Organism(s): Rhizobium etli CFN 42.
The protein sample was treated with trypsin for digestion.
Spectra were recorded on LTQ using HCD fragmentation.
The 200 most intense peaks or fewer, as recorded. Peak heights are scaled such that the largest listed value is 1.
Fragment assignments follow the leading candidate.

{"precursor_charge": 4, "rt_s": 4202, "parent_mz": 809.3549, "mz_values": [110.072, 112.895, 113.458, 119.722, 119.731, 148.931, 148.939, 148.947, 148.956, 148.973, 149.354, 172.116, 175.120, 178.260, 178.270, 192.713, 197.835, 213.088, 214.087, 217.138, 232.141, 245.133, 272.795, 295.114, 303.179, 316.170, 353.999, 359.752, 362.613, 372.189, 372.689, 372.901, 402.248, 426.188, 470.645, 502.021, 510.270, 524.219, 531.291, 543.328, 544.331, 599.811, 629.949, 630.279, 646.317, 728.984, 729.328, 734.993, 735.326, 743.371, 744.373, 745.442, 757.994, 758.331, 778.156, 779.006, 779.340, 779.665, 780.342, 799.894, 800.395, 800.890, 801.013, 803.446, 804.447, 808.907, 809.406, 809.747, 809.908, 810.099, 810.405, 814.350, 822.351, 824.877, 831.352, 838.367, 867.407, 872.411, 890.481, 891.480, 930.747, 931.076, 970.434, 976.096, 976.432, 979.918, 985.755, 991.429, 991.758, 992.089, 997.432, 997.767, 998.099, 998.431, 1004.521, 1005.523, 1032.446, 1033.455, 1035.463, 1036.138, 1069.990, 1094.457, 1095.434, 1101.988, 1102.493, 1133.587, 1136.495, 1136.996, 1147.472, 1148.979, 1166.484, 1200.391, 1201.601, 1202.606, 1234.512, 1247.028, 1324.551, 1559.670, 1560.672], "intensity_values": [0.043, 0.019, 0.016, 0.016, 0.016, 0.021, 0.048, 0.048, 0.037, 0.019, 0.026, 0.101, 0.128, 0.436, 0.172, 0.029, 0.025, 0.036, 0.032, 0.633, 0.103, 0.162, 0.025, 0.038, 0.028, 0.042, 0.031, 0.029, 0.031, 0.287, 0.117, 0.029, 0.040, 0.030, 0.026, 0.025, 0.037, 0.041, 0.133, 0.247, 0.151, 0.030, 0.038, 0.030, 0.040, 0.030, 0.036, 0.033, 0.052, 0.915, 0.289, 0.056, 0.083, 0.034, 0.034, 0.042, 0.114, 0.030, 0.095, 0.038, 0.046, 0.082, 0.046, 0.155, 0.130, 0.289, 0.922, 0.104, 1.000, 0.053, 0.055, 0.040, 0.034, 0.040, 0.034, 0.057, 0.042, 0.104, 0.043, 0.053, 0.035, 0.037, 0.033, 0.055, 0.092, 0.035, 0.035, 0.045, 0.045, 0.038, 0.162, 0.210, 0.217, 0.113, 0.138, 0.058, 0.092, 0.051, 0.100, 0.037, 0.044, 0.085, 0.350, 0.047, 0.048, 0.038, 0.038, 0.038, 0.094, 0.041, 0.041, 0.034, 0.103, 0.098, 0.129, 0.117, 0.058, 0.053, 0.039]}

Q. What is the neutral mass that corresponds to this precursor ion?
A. 3233.390 Da, calculated as (m/z − 1.00728) × 4.

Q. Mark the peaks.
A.
175.12: y(1) +R
303.18: y(2) +Q
402.25: y(3) +V
531.29: y(4) +E
646.32: y(5) +D
743.37: y(6) +P
372.19: y(6)^2
872.41: y(7) +E
1032.45: y(8) +C(+57.02)
1147.47: y(9) +D
1234.51: y(10) +S
1559.67: y(13) +PDL
1148.98: y(19)^2
997.43: y(26)^3
245.13: b(2) +MI
316.17: b(3) +A
867.41: b(8)
838.37: b(15)^2
629.95: b(17)^3 +PD
1101.99: b(20)^2 +LSD
734.99: b(20)^3
831.35: b(22)^3 +C(+57.02)E
1035.46: b(10)-NH3
217.14: a(2)
213.09: int. PD
110.07: Imm-H
372.69: y(6)^2 iso1
630.28: b(17)^3 iso1
735.33: b(20)^3 iso1
744.37: y(6) iso1
997.77: y(26)^3 iso1
998.10: y(26)^3 iso2
998.43: y(26)^3 iso3
1033.46: y(8) iso1
1102.49: b(20)^2 iso1
1560.67: y(13) iso1

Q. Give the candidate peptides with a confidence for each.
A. MIAEGHEVANHTM(+15.99)THPDLSDC(+57.02)EPDEVQR
Probability correct: 99%

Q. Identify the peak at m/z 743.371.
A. The identity of the m/z 743.371 peak is y(6): the last 6 residues (PDEVQR), charge 1+.

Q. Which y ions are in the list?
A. y1, y2, y3, y4, y5, y6, y7, y8, y9, y10, y13, y19 and y26.